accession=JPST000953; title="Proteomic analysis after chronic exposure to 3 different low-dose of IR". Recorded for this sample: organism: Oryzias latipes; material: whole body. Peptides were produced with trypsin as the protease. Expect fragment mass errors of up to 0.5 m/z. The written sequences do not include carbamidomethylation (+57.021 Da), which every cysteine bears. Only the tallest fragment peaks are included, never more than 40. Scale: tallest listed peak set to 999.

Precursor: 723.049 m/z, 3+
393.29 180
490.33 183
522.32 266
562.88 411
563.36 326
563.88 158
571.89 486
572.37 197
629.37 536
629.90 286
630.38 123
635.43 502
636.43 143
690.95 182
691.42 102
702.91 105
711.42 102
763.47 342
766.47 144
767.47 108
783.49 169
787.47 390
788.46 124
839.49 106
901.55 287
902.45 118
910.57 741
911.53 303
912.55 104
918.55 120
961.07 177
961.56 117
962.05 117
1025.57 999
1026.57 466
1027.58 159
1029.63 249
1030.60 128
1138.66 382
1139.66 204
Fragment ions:
- 393.29: y(3) +AFR
- 522.32: y(4) +E
- 635.43: y(5) +L
- 763.47: y(6) +Q
- 910.57: y(7) +F
- 1025.57: y(8) +D
- 1138.66: y(9) +L
- 690.95: y(11)^2 +NK
- 839.49: y(14)^2 +PAE
- 961.07: y(16)^2 +SR
- 490.33: b(4)
- 787.47: b(7) +PAE
- 901.55: b(8) +N
- 1029.63: b(9) +K
- 571.89: b(10)^2 +L
- 629.37: b(11)^2 +D
- 702.91: b(12)^2 +F
- 562.88: b(10)-H2O^2
- 636.43: y(5) isotope
- 788.46: b(7) isotope
- 902.45: b(8) isotope
- 911.53: y(7) isotope
- 1026.57: y(8) isotope
- 1030.60: b(9) isotope
- 1139.66: y(9) isotope
Likeliest peptide: FVSRPAENKLDFQLEAFR
Match probability: 0.99
Explained intensity: 77%; Bonds covered: 11 of 17; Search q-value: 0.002; Observed mass: 2166.125 Da; Order taken from the database: F1-V2, S3-R4, P5-E7, A16-R18